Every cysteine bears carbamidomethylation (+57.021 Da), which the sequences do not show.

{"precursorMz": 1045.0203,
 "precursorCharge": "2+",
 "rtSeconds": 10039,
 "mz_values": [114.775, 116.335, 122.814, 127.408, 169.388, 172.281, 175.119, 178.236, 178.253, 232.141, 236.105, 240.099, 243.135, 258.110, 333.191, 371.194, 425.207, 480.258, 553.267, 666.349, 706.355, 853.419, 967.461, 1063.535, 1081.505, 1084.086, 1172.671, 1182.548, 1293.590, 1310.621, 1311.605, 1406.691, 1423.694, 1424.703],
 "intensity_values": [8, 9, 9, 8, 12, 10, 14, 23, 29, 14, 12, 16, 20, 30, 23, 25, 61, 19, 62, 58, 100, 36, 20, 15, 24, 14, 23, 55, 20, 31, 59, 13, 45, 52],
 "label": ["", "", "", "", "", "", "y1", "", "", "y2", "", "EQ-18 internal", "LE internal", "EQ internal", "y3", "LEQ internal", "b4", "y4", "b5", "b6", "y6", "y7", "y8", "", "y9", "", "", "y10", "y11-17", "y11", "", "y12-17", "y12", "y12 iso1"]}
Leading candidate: (-17.03)-QALEQLLQTNNFPEFTGR
ID confidence: almost certain, 99%
Chemical formula: C93H141N25O30; Calculated mass: 2088.0276 Da; Error: -0.8 ppm; Bond coverage: 13 of 17; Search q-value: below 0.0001; Taxon: Caenorhabditis elegans; Measured neutral mass: 2088.026 Da; Order not fixed by the main ion series: Q1-E4, P13-E14

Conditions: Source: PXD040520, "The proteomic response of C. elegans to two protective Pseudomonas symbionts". Sample source (organism): Caenorhabditis elegans. Recorded for this sample: material: whole body; genotype: wild type; treatment: Pseudomonas lurida MYb11; time: 12 h post L4 (young adult); medium: peptone-free medium plates. Cleaved with trypsin. Fragmentation was carried out by HCD, with Orbitrap Fusion Lumos as the instrument.